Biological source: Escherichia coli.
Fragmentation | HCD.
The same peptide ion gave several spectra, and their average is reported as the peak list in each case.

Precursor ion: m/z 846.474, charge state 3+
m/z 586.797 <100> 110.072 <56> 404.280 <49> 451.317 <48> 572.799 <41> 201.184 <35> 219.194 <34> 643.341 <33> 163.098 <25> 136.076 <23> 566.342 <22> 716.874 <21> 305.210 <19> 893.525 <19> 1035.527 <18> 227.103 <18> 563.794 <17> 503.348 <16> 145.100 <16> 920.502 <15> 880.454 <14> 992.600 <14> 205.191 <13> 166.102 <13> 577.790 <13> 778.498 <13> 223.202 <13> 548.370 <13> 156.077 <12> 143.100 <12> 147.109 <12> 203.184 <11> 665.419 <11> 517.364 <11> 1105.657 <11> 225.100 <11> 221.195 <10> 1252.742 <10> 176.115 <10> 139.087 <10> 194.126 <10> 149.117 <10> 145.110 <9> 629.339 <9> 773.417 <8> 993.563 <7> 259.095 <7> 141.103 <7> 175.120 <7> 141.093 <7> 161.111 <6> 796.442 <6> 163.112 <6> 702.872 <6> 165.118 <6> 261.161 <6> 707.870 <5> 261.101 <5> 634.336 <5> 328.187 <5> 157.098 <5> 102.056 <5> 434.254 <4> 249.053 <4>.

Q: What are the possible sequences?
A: {"(itraq8)-VVSGGTDN(deam)HLFLVDLVDK(itraq8)": "high"}

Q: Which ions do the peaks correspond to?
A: 110.072 imm(H); 261.161 LF internal; 305.210 tag ion; 328.187 LVD internal; 404.280 b1; 451.317 y1; 503.348 b2; 566.342 y2; 577.790 b9-H2O(2+); 586.797 b9(2+); 634.336 b10-H2O(2+); 643.341 b10(2+); 665.419 y3; 707.870 b11-H2O(2+); 716.874 b11(2+); 773.417 b12(2+); 778.498 y4; 880.454 b14(2+); 893.525 y5; 920.502 b7; 992.600 y6; 1035.527 b8; 1105.657 y7; 1252.742 y8